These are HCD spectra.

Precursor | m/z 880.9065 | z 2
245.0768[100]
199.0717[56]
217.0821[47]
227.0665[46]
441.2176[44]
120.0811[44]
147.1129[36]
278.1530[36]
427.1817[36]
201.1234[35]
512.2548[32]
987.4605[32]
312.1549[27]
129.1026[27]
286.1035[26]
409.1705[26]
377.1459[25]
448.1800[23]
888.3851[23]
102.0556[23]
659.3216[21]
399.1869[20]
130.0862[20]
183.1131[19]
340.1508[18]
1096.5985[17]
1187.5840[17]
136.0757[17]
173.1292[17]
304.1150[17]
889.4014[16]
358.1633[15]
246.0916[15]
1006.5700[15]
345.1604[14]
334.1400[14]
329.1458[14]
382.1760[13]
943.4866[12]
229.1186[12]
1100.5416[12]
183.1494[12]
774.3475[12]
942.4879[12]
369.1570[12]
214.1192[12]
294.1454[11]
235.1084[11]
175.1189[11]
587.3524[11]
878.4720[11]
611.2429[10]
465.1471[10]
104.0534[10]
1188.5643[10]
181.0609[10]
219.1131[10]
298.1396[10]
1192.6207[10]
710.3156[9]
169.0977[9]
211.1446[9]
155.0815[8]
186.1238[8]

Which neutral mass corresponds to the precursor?
The m/z less the proton mass (1.00728), all multiplied by 2, is 1759.798 Da.

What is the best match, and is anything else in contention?
EDLSESIVNDFAYMK
Confidence: confident, 99%

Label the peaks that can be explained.
- a_1, 102.0556
- immonium M, 104.0534
- immonium F, 120.0811
- y_1-H2O, 129.1026
- y_1-NH3, 130.0862
- immonium Y, 136.0757
- y_1, 147.1129
- internal LS-CO, 173.1292
- internal LS-H2O, 183.1131
- internal VN-CO, 186.1238
- internal LS, 201.1234
- internal VN, 214.1192
- a_2, 217.0821
- internal FA, 219.1131
- b_2-H2O, 227.0665
- internal DL, 229.1186
- internal AY, 235.1084
- b_2, 245.0768
- y_2, 278.1530
- internal SES-H2O, 286.1035
- internal SES, 304.1150
- internal VND, 329.1458
- internal DFA, 334.1400
- b_3-H2O, 340.1508
- b_3, 358.1633
- internal NDF, 377.1459
- internal FAY, 382.1760
- b_4-H2O, 427.1817
- y_3, 441.2176
- internal NDFA, 448.1800
- y_4, 512.2548
- y_5, 659.3216
- b_7, 774.3475
- y_7, 888.3851
- b_9, 987.4605
- y_9, 1100.5416
- y_10, 1187.5840

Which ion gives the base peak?
The identity of the m/z 245.0768 peak is b_2: the first 2 residues (ED), charge 1+.